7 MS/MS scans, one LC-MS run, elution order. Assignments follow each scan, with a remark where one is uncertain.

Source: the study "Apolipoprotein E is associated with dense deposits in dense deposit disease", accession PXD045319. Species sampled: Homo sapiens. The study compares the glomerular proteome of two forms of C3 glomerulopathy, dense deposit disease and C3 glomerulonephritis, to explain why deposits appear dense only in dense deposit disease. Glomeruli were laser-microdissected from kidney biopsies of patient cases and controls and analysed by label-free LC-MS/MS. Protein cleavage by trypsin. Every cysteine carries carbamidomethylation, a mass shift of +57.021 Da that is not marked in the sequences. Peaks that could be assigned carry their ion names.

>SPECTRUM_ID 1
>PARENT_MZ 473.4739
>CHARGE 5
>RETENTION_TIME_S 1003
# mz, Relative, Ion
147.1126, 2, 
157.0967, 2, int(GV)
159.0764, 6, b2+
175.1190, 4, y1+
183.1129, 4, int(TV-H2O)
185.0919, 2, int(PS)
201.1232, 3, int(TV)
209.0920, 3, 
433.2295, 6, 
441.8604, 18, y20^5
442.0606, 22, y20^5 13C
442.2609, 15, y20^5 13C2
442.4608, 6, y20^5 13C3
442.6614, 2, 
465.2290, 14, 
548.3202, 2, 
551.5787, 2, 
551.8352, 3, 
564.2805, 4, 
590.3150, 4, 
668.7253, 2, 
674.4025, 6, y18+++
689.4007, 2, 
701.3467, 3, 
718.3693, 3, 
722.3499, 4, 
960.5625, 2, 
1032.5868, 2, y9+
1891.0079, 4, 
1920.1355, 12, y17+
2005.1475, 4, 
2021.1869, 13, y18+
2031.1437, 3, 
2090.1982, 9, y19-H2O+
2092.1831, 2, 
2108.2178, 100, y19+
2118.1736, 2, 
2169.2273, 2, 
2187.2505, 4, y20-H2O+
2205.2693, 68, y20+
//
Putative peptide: SAPSTGGVK[Methyl]K[Methyl]PHRYRPGTVALR
How sure: 25%
Observed mass: 2362.333 Da

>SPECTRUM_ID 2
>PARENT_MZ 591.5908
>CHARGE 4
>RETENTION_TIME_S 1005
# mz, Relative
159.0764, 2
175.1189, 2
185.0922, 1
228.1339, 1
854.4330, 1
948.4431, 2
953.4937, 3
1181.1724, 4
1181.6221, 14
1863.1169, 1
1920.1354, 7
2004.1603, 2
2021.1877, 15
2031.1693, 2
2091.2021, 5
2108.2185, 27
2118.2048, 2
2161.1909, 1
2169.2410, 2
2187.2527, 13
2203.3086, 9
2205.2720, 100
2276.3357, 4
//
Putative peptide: unknown
Observed mass: 2362.334 Da

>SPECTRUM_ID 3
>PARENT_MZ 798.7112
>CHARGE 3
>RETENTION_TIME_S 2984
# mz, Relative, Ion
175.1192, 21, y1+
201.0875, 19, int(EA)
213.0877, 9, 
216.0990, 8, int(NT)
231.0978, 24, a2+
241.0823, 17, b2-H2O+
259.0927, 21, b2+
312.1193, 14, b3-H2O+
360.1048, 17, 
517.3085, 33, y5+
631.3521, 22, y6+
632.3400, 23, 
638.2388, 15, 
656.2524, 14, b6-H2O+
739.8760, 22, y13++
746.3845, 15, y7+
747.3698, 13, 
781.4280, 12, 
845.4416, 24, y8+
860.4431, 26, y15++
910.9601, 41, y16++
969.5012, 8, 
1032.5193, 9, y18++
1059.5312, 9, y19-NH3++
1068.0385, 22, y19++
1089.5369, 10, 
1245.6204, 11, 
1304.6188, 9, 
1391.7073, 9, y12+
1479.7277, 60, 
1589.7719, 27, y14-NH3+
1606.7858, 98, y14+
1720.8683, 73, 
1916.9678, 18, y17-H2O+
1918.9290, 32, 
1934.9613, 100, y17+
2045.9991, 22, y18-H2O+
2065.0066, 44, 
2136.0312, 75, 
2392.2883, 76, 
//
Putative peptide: EEAENTLQSFRQDVDNASLAR selected as M+1
How sure: 70%
Runners-up: EEAEN[Deamidated]TLQSFRQDVDNASLAR [20%]
Observed mass: 2393.112 Da (M+1 peak)

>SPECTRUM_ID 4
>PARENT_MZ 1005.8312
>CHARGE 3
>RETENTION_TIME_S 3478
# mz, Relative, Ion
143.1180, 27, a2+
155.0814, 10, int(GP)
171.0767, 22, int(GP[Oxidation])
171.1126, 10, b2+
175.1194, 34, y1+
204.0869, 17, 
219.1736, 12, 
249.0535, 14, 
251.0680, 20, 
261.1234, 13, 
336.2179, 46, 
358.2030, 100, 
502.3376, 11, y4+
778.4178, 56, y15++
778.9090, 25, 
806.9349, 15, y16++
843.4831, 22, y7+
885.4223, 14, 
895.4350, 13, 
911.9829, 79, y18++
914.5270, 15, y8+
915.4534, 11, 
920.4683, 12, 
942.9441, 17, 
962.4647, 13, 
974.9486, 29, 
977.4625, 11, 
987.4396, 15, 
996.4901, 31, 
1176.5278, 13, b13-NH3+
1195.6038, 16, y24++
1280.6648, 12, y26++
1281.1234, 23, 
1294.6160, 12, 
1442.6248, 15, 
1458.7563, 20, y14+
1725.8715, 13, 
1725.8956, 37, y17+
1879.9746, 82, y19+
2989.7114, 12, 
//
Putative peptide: GLDGP[Oxidation]P[Oxidation]GPDGLQGPP[Oxidation]GPP[Oxidation]GTSSVAHGFLITR
How sure: 35%
Observed mass: 3014.472 Da

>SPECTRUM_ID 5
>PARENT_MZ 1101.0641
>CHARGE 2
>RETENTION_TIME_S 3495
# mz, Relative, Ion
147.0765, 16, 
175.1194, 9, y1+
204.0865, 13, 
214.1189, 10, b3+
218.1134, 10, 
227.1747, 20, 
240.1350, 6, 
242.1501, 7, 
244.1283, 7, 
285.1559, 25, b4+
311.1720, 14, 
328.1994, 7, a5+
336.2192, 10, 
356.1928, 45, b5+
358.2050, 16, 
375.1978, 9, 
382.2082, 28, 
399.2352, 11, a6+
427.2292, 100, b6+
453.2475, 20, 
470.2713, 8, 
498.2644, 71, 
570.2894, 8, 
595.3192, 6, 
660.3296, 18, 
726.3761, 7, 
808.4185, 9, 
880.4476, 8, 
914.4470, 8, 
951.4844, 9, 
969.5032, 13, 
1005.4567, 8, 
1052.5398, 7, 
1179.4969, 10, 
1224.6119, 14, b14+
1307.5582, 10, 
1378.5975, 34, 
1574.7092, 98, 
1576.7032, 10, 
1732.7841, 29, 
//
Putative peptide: AAAAAAGAGPEMVRGQVFDVGPR selected as M+3
How sure: 75%
Observed mass: 2200.114 Da (M+3 peak)

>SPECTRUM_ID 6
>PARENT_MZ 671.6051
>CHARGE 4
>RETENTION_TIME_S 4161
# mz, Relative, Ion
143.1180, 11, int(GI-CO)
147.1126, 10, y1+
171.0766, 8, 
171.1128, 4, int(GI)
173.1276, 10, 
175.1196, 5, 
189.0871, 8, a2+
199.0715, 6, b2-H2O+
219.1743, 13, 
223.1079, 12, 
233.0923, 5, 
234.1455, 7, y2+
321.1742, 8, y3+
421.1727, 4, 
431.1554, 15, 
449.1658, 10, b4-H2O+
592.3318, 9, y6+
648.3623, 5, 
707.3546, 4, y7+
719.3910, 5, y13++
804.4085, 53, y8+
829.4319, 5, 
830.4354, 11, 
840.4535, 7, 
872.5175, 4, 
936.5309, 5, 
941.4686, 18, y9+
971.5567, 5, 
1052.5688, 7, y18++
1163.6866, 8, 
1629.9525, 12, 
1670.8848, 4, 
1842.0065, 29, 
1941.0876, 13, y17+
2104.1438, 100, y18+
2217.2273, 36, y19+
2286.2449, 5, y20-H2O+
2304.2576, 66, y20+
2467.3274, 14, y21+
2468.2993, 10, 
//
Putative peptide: ESYSIYIYKVLK[Formyl]QVHPDTGISSK
How sure: 80%
Runners-up: ESYSIYIYK[Formyl]VLKQVHPDTGISSK [5%]
The doubt is over which residue is modified.
Observed mass: 2682.391 Da

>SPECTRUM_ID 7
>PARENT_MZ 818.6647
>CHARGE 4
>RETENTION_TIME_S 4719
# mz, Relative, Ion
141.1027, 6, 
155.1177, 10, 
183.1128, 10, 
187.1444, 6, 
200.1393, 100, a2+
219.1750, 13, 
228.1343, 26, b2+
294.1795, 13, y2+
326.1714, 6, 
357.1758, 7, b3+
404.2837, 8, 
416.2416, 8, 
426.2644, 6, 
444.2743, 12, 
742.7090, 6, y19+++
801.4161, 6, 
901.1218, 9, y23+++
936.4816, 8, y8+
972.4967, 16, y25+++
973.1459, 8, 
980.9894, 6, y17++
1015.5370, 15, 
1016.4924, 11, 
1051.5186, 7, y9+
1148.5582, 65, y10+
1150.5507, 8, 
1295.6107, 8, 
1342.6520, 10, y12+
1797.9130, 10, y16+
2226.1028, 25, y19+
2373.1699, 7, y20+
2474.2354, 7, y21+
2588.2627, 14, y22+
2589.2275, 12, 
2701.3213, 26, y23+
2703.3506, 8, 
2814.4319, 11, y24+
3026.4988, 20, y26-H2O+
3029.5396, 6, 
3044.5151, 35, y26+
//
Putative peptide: NIETIINTFHQYSVK[Formyl]LGHPDTLNQGEFK
How sure: 85%
Runners-up: NIETIINTFHQYS[Formyl]VKLGHPDTLNQGEFK [5%]
The doubt is over which residue is modified.
Precursor mass error: -0.4 ppm
Observed mass: 3270.630 Da